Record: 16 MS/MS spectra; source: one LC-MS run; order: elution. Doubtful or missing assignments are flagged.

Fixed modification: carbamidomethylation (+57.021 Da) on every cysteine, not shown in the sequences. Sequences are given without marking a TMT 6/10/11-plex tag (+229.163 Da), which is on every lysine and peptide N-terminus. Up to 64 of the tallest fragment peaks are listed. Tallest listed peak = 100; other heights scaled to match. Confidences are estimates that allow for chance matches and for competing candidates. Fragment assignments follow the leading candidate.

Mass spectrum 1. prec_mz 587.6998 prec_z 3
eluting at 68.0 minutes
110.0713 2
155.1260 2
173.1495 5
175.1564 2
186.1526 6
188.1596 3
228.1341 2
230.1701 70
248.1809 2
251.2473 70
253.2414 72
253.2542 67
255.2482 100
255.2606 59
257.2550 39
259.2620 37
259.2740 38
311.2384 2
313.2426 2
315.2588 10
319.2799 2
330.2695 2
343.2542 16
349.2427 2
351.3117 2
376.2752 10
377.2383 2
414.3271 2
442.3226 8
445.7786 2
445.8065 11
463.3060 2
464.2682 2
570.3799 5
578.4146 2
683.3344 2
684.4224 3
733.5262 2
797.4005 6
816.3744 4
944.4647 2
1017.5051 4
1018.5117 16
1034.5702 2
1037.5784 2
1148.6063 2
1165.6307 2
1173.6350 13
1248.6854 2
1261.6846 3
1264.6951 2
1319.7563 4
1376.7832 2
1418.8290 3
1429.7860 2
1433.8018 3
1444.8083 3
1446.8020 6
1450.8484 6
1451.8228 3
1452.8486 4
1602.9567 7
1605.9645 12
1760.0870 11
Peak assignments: y1 = 376.2752, y2 = 733.5262, y7 = 1319.7563, y8 = 1418.8290, b1 = 343.2542, b2 = 442.3226, b3 = 570.3799, b4 = 684.4224, a1 = 315.2588, a2 = 414.3271, cleaved tag = 230.1701
Best hit: LVQNTNEKK
Conf.: 90%

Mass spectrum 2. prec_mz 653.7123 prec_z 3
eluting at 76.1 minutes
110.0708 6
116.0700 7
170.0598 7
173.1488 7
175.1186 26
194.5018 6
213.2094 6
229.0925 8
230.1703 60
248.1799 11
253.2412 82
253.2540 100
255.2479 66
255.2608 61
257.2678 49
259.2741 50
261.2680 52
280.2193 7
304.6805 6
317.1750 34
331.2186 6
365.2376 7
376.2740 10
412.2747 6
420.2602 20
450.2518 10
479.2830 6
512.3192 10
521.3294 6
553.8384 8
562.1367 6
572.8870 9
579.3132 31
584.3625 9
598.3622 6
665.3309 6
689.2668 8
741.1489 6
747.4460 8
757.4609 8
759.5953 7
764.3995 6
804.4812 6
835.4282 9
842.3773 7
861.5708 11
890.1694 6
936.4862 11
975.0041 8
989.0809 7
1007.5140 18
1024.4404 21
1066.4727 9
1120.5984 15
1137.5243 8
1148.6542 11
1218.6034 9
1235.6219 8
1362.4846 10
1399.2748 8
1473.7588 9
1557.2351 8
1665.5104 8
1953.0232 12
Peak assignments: y1 = 175.1186, y5 = 665.3309, y6 = 764.3995, y7 = 835.4282, y8 = 936.4862, y9 = 1007.5140, y10 = 1120.5984, y11 = 1235.6219, b3++ = 420.2602, b5++ = 512.3192, b7++ = 598.3622, b10++ = 747.4460, y11-NH3 = 1218.6034, b6-H2O++ = 553.8384, immonium H = 110.0708, cleaved tag = 230.1703
Best hit: KHDLATAVQAQYR
Conf.: 99%

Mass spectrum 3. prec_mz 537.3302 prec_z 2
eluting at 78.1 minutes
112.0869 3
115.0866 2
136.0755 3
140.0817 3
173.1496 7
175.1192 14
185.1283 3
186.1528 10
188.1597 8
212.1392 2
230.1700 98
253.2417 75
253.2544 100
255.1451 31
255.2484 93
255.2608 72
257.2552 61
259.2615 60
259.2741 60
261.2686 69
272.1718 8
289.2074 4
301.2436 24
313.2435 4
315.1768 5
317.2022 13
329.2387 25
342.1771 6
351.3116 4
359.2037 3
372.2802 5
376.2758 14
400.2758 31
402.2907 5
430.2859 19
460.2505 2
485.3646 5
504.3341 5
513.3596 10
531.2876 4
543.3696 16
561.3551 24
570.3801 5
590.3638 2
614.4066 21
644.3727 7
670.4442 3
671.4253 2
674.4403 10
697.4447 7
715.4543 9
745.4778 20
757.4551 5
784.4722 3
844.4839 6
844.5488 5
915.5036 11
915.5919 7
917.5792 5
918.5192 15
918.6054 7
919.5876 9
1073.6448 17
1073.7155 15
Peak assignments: y1 = 175.1192, y2 = 272.1718, y3 = 359.2037, y4 = 460.2505, y5 = 531.2876, y6 = 644.3727, y7 = 757.4551, b1 = 317.2022, b2 = 430.2859, b3 = 543.3696, b4 = 614.4066, b5 = 715.4543, y2-NH3 = 255.1451, y3-NH3 = 342.1771, b5-H2O = 697.4447, b6-H2O = 784.4722, a1 = 289.2074, a2 = 402.2907, prec = 1073.6448, immonium R-NH3 = 112.0869, cleaved tag = 230.1700
Best hit: SILATSPR
Conf.: 90%

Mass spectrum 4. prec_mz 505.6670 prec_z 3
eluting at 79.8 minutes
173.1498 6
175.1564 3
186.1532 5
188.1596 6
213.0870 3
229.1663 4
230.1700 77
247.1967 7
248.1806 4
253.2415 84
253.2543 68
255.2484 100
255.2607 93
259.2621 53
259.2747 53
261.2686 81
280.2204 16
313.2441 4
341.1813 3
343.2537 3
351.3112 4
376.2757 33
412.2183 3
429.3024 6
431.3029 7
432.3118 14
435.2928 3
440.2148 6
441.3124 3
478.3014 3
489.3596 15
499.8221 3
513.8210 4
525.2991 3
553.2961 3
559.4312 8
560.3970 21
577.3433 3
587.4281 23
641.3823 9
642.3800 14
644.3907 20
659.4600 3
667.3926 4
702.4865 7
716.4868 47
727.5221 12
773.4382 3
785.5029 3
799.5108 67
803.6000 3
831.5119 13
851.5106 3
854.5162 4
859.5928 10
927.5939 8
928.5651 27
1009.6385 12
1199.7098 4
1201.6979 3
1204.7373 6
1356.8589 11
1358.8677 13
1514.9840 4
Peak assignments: y1 = 376.2757, y2 = 489.3596, y4 = 659.4600, y5 = 716.4868, y6 = 831.5119, y7 = 928.5651, b1 = 587.4281, b3 = 799.5108, b6++ = 513.8210, a1 = 559.4312, prec = 1514.9840, PDGGL internal = 440.2148, PDGGLI internal = 553.2961, cleaved tag = 230.1700
Best hit: KPDGGLIK
Conf.: 99%

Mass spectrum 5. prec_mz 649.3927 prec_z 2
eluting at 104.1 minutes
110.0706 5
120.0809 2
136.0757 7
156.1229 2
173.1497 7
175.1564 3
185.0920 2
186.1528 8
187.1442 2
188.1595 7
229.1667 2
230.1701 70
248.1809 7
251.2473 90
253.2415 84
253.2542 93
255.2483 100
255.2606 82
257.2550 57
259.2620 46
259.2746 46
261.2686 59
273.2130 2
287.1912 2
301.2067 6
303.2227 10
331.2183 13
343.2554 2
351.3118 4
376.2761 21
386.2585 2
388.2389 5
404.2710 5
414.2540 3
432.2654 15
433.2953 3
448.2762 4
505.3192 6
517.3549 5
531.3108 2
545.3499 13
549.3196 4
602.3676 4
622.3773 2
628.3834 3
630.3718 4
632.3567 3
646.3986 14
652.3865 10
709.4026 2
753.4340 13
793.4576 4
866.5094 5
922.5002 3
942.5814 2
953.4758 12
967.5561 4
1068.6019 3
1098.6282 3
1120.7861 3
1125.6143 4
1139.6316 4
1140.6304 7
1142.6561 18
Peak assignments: y1 = 376.2761, y2 = 505.3192, y3 = 652.3865, y4 = 753.4340, y5 = 866.5094, y6 = 967.5561, b1 = 331.2183, b2 = 432.2654, b3 = 545.3499, b4 = 646.3986, b5 = 793.4576, b6 = 922.5002, b2-H2O = 414.2540, b4-H2O = 628.3834, a1 = 303.2227, a2 = 404.2710, a3 = 517.3549, immonium F = 120.0809, cleaved tag = 230.1701
Best hit: TTLTFEK
Conf.: 90%

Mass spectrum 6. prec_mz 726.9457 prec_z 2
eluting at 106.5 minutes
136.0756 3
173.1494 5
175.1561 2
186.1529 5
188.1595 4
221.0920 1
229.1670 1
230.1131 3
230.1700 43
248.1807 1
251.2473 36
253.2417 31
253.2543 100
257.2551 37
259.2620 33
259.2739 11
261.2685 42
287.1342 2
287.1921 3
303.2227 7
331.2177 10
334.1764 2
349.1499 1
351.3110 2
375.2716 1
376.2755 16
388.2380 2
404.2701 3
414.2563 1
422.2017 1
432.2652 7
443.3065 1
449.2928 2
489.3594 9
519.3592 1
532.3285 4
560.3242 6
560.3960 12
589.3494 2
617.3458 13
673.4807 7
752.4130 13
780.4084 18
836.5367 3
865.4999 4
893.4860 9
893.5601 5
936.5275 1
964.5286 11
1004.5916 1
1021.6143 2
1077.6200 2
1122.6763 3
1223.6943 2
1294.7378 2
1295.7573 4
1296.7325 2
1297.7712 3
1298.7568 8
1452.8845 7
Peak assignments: y1 = 376.2755, y2 = 489.3594, y3 = 560.3960, y4 = 673.4807, y5 = 836.5367, y6 = 893.5601, y7 = 1021.6143, y8 = 1122.6763, b1 = 331.2177, b2 = 432.2652, b3 = 560.3242, b4 = 617.3458, b5 = 780.4084, b6 = 893.4860, b7 = 964.5286, b8 = 1077.6200, y7-NH3 = 1004.5916, b2-H2O = 414.2563, a1 = 303.2227, a2 = 404.2701, a3 = 532.3285, a4 = 589.3494, a5 = 752.4130, a6 = 865.4999, prec = 1452.8845, TQG internal = 287.1342, GYL internal = 334.1764, QGY internal = 349.1499, immonium Y = 136.0756, cleaved tag = 230.1700
Best hit: TTQGYLALK
Conf.: 99%

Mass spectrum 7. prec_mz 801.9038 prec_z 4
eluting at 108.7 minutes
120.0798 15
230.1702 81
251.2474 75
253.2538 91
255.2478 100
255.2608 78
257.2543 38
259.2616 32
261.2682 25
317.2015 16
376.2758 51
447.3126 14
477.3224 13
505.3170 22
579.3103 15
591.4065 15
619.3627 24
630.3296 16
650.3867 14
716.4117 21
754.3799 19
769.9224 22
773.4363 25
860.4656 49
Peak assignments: y1 = 376.2758, y2 = 505.3170, y3 = 619.3627, y4 = 716.4117, y5 = 773.4363, b1 = 317.2015, b9++ = 754.3799, immonium F = 120.0798, cleaved tag = 230.1702
Best hit: SPSYNKPCDMNALFSCTGPNEK
Conf.: 90%

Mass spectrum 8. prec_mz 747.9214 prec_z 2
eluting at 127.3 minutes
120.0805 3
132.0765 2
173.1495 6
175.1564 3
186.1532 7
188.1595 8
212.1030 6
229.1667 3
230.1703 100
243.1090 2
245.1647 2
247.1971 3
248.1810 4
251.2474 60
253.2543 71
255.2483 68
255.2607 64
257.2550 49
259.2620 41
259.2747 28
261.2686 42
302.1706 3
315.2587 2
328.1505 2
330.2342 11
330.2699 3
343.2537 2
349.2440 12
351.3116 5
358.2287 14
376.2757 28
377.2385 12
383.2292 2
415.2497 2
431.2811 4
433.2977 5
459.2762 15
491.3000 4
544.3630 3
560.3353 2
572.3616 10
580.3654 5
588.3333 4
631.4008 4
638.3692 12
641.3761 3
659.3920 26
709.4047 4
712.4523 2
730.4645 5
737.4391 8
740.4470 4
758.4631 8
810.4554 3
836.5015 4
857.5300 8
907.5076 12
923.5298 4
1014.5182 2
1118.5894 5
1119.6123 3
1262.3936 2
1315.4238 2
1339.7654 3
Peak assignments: y1 = 376.2757, y2 = 433.2977, y3 = 580.3654, y4 = 709.4047, y5 = 810.4554, y6 = 907.5076, b1 = 377.2385, b3 = 588.3333, a1 = 349.2440, a3 = 560.3353, immonium F = 120.0805, cleaved tag = 230.1703
Best hit: FPNPTEFGK
Conf.: 90%
Probable co-eluting peptide: QTLSVVFDK (2+, m/z 747.95): b2 = 459.2762, y2 = 491.3000, b3 = 572.3616, y3 = 638.3692, b4 = 659.3920, y4 = 737.4391, b5 = 758.4631, y5 = 836.5015, b6 = 857.5300

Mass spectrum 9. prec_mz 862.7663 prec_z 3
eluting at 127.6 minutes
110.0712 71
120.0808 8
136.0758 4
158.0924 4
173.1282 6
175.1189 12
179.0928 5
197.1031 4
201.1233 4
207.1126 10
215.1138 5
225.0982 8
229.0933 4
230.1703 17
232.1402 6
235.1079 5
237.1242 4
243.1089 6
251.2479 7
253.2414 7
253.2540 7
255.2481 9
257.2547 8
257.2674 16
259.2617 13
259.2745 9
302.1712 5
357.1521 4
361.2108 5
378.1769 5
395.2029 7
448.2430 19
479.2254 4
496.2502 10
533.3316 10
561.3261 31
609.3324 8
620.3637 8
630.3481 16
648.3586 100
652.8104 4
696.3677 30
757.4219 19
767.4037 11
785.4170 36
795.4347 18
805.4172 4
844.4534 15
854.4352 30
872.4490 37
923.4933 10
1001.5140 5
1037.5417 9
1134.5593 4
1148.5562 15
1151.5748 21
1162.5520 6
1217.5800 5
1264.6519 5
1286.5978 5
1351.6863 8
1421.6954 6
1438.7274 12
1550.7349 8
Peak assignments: y1 = 175.1189, y2 = 232.1402, y3 = 395.2029, y4 = 496.2502, y5 = 609.3324, y6 = 696.3677, y7 = 795.4347, y8 = 923.4933, y9 = 1037.5417, y10 = 1151.5748, y11 = 1264.6519, y12 = 1351.6863, y13 = 1438.7274, b1 = 361.2108, b2 = 448.2430, b3 = 561.3261, b4 = 648.3586, b5 = 785.4170, b6 = 872.4490, b8 = 1148.5562, y1-NH3 = 158.0924, y2-NH3 = 215.1138, y3-NH3 = 378.1769, y4-NH3 = 479.2254, y10-NH3 = 1134.5593, y13-NH3 = 1421.6954, y14-NH3 = 1550.7349, b4-H2O = 630.3481, b5-H2O = 767.4037, b6-H2O = 854.4352, b7-H2O = 1001.5140, b9-H2O = 1217.5800, b10-H2O++ = 652.8104, a3 = 533.3316, a4 = 620.3637, a5 = 757.4219, a6 = 844.4534, SL-CO internal = 173.1282, SH-CO internal = 197.1031, SL internal = 201.1233, SF-CO internal = 207.1126, SH internal = 225.0982, NN internal = 229.0933, SF internal = 235.1079, NQ internal = 243.1089, SLT internal = 302.1712, NNQ internal = 357.1521, immonium H = 110.0712, immonium F = 120.0808, immonium Y = 136.0758, cleaved tag = 230.1703
Best hit: MSLSHSFESSLNNQVSLTYGR
Conf.: 99%

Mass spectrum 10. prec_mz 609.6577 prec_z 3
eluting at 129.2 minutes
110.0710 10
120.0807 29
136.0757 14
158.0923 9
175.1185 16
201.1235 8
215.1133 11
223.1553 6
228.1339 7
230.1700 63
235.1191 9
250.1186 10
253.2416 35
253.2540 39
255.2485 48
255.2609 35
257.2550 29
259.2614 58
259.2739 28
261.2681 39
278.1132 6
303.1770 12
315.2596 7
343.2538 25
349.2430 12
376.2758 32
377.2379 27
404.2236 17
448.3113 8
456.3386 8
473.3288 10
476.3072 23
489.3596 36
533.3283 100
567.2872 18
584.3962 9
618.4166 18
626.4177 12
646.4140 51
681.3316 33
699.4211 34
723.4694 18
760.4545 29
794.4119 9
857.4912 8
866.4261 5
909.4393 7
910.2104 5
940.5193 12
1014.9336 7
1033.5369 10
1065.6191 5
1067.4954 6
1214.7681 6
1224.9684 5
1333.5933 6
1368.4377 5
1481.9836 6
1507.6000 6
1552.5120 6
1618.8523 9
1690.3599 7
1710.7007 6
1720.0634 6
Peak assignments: y1 = 175.1185, y3 = 303.1770, y4 = 404.2236, y5 = 567.2872, y6 = 681.3316, y7 = 794.4119, y8 = 909.4393, b1 = 377.2379, b2 = 476.3072, b3 = 533.3283, b4 = 646.4140, b5 = 760.4545, y1-NH3 = 158.0923, y2-NH3 = 215.1133, a1 = 349.2430, a2 = 448.3113, a4 = 618.4166, immonium F = 120.0807, immonium Y = 136.0757, cleaved tag = 230.1700
Best hit: FVGINASDINYTAGR
Conf.: 99%
Probable co-eluting peptide: LLQDASTFPHLK (3+, m/z 610.03): y1 = 376.2758, b2 = 456.3386, y2 = 489.3596, b3 = 584.3962, y3 = 626.4177, b4 = 699.4211, y4 = 723.4694, b6 = 857.4912

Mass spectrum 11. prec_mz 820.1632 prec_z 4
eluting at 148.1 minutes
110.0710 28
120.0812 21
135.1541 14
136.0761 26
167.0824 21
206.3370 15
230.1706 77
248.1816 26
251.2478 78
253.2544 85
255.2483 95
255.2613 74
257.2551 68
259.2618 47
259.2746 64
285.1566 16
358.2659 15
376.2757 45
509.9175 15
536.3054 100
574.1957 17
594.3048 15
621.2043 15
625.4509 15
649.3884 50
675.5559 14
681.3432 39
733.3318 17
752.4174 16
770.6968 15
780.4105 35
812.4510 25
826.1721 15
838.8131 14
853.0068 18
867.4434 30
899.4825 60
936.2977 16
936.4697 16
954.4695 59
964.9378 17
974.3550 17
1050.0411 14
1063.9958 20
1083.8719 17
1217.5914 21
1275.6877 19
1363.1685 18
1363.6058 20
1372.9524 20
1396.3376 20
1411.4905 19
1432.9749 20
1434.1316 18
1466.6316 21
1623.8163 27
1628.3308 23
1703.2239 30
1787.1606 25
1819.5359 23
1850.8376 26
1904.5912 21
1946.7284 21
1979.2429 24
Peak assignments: y1 = 376.2757, y2 = 536.3054, y3 = 649.3884, y4 = 812.4510, y5 = 899.4825, b4 = 594.3048, b5 = 681.3432, b6 = 780.4105, b7 = 867.4434, b8 = 954.4695, y1-H2O = 358.2659, b8-H2O = 936.4697, a6 = 752.4174, VNA internal = 285.1566, immonium Y = 136.0761, cleaved tag = 230.1706
Best hit: YGGSSVSSPSLIVNAAEESDQASYICK
Conf.: 90%

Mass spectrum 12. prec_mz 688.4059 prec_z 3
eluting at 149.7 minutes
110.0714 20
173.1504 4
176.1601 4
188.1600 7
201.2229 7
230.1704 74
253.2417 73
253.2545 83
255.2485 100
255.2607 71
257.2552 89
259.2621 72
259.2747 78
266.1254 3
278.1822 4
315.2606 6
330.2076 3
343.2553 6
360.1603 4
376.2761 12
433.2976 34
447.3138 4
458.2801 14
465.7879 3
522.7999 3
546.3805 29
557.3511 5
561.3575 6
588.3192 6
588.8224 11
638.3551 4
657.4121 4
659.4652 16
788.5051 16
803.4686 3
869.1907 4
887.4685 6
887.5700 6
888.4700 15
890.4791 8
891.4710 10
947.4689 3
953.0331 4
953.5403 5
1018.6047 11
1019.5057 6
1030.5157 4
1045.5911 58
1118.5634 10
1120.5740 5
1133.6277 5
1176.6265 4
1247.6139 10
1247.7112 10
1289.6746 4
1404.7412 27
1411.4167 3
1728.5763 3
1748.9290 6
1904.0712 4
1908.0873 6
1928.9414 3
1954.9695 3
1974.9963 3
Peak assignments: y1 = 376.2761, y2 = 433.2976, y3 = 546.3805, y4 = 659.4652, y5 = 788.5051, y6 = 887.5700, y7 = 1018.6047, y8 = 1133.6277, y10++ = 803.4686, b1 = 343.2553, b2 = 458.2801, b4++ = 465.7879, b5 = 1045.5911, b6 = 1176.6265, b6++ = 588.8224, b7++ = 638.3551, b8 = 1404.7412, a1 = 315.2606, MVE internal = 360.1603, DKD internal = 588.3192, cleaved tag = 230.1704
Best hit: LDKDDMVELLGK
Conf.: 99%

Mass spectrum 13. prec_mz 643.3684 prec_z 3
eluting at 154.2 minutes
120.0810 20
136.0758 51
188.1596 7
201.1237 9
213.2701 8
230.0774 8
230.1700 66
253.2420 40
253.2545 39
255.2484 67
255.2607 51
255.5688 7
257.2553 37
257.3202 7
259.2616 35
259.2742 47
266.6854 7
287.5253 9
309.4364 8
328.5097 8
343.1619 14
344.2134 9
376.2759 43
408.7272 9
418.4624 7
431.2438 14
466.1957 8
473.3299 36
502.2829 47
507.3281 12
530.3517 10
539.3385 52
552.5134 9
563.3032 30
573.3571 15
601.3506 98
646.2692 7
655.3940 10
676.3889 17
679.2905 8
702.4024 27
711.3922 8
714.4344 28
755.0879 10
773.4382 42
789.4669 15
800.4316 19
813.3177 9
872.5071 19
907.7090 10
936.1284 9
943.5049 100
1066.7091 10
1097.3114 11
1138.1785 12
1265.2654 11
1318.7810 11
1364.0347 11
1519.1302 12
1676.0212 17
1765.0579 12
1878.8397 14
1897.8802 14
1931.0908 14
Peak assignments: y1 = 376.2759, y2 = 539.3385, y3 = 702.4024, y4 = 773.4382, y5 = 872.5071, b1 = 344.2134, b2 = 431.2438, b3 = 502.2829, b4 = 601.3506, b5 = 714.4344, b7 = 943.5049, a4 = 573.3571, LND internal = 343.1619, immonium Y = 136.0758, cleaved tag = 230.1700
Best hit: NSAVLNDIVAYYK
Conf.: 99%

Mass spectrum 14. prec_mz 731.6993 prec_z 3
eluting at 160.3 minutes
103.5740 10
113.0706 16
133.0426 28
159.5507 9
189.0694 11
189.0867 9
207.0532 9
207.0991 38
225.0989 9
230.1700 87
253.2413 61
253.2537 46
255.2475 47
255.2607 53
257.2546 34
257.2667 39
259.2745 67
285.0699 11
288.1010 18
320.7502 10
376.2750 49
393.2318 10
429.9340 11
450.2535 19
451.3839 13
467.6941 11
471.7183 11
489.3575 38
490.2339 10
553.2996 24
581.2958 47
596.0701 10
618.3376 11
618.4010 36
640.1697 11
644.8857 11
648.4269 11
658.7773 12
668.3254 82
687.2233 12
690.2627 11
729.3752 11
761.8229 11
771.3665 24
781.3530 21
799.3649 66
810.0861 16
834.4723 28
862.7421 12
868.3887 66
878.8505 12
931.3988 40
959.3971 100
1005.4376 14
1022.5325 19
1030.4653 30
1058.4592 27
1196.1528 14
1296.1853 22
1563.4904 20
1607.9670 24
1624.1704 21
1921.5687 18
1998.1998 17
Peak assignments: y1 = 376.2750, y2 = 489.3575, y3 = 618.4010, y5 = 834.4723, y7 = 1022.5325, b1 = 393.2318, b2 = 450.2535, b3 = 581.2958, b4 = 668.3254, b5 = 799.3649, b6 = 959.3971, b7 = 1058.4592, b5-H2O = 781.3530, a3 = 553.2996, a5 = 771.3665, a6 = 931.3988, a7 = 1030.4653, immonium C(cam) = 133.0426, cleaved tag = 230.1700
Best hit: YGMSMCVLGMSEELK
Conf.: 99%

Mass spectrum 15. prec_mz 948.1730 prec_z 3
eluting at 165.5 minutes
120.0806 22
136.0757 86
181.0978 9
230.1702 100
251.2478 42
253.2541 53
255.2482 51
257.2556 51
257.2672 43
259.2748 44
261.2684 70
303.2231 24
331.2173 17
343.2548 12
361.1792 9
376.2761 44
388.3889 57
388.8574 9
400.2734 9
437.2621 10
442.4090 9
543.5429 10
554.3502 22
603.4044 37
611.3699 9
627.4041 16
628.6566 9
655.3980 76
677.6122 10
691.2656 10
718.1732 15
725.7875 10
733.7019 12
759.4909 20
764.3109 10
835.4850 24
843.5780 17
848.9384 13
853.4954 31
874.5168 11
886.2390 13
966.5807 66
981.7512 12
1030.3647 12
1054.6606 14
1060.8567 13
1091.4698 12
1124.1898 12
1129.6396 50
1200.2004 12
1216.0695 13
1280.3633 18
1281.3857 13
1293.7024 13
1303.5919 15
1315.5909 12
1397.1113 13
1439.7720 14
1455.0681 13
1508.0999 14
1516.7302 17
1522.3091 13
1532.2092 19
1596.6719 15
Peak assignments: y1 = 376.2761, y3 = 603.4044, y5 = 759.4909, y6 = 874.5168, b1 = 343.2548, b2 = 400.2734, b4 = 554.3502, b5 = 655.3980, b7 = 853.4954, b8 = 966.5807, b9 = 1129.6396, b11 = 1439.7720, b7-H2O = 835.4850, a5 = 627.4041, immonium F = 120.0806, immonium Y = 136.0757, cleaved tag = 230.1702
Best hit: IGPGTPTLYYFTNAENDGVNIK
Conf.: 99%

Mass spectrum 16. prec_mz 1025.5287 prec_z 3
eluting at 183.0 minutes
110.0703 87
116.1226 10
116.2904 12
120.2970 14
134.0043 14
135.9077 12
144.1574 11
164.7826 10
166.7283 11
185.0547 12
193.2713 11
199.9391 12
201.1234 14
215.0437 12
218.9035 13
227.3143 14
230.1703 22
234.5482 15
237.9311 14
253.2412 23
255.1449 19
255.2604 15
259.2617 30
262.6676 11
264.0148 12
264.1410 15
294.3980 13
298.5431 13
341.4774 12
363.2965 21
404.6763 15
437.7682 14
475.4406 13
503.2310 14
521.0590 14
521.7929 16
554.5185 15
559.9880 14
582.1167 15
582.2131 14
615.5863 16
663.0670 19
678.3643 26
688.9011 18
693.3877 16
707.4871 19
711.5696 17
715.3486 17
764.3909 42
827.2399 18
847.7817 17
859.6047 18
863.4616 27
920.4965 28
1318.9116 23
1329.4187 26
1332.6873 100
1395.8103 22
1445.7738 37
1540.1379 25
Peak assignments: y8 = 920.4965, y12 = 1332.6873, y13 = 1445.7738, b4 = 764.3909, b5 = 863.4616, y2-NH3 = 255.1449, immonium H = 110.0703, cleaved tag = 230.1703
Best hit: FLCNVTQGDEHVIPVTDLSFLGMPR
Conf.: 60%

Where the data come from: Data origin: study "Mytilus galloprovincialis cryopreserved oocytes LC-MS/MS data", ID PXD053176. The sample was taken from Mytilus galloprovincialis. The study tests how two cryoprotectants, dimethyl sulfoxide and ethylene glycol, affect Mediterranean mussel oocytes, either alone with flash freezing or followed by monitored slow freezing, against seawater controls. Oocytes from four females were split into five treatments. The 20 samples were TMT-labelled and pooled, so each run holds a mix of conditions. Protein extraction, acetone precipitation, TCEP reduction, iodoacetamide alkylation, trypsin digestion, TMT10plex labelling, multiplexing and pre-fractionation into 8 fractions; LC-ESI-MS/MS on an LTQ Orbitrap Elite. Experimental condition: material: oocytes; multiplexed conditions: seawater control, DMSO 1.5 M, ethylene glycol 1.5 M, each cryoprotectant with flash freezing or monitored slow freezing; fraction: 6. The digesting enzyme was trypsin. Instrument | LTQ Orbitrap Elite.